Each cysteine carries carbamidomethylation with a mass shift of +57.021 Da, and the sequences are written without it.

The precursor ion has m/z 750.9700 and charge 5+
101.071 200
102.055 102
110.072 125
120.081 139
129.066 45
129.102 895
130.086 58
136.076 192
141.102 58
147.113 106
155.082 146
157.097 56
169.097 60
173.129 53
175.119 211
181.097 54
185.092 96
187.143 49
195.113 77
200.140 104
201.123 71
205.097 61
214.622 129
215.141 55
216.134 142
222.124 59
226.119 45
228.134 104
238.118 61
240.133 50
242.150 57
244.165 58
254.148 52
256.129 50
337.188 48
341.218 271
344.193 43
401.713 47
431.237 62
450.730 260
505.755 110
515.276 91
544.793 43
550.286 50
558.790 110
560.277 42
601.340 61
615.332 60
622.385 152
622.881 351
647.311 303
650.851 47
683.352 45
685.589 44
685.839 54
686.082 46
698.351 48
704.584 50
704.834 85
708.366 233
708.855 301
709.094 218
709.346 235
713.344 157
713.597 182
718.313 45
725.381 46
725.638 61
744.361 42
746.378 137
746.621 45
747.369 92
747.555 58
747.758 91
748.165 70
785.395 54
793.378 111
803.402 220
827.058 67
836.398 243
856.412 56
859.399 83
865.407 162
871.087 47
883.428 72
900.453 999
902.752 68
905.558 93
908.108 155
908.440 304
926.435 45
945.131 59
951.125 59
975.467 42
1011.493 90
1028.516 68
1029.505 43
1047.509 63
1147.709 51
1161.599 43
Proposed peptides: {"RRDISSSLNSLADSNAREFEEESKQPGVSEQQR with an M+1 precursor": "90%"}
Modified residues: none
Explained intensity: 43%
Peak assignments:
m/z 175.119: y1
m/z 431.237: y3
m/z 560.277: y4
m/z 647.311: y5
m/z 746.378: y6
m/z 803.402: y7
m/z 900.453: y8
m/z 450.730: y8++
m/z 1028.516: y9
m/z 214.622: b3++
m/z 401.713: b7++
m/z 515.276: b9++
m/z 558.790: b10++
m/z 615.332: b11++
m/z 650.851: b12++
m/z 708.366: b13++
m/z 793.378: b21+++
m/z 836.398: b22+++
m/z 865.407: b23+++
m/z 908.108: b24+++
m/z 883.428: y8-NH3
m/z 1011.493: y9-NH3
m/z 505.755: y9-H2O++
m/z 698.351: b6-NH3
m/z 785.395: b7-NH3
m/z 747.369: prec-NH3^5
m/z 254.148: internal-PGV
m/z 344.193: internal-SKQ
m/z 101.071: Q immonium
m/z 102.055: E immonium
m/z 120.081: F immonium
m/z 908.440: b24+++ iso1

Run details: The sample was sourced from Homo sapiens. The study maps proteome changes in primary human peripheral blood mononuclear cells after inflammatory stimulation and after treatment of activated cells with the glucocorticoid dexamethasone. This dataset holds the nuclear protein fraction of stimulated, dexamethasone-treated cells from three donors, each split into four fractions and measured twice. Conditions of this sample: material: peripheral blood mononuclear cells; treatment: inflammatory stimulation plus dexamethasone; extract: nuclear proteins; method: Q Exactive LC-MS/MS. Proteolytic enzyme: trypsin. The spectra were recorded with HCD fragmentation.